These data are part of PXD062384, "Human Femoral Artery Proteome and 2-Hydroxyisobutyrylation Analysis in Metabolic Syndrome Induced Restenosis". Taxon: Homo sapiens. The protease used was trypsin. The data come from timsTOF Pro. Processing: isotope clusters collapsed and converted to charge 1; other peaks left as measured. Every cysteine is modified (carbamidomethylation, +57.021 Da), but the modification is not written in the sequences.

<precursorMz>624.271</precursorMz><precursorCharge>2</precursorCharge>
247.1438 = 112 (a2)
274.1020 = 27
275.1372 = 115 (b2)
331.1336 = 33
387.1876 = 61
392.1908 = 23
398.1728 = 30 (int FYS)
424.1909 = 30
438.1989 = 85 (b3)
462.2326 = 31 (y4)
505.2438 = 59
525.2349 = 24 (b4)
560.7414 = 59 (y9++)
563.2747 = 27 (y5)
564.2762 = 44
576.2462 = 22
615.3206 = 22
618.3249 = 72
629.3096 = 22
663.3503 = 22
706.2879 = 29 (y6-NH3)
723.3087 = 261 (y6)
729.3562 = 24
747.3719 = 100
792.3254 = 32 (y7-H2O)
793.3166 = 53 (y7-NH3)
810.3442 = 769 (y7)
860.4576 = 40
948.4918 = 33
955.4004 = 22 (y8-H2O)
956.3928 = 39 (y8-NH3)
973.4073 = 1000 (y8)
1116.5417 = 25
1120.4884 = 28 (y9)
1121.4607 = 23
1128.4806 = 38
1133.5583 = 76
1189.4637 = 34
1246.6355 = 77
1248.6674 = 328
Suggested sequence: (+26)-TFYSCTTEGR
Est. probability: 85%
Intensity explained: 69%; From protein: Fibronectin (FN1, P02751); Species: Homo sapiens; Residues whose order the peaks leave open: T7-R10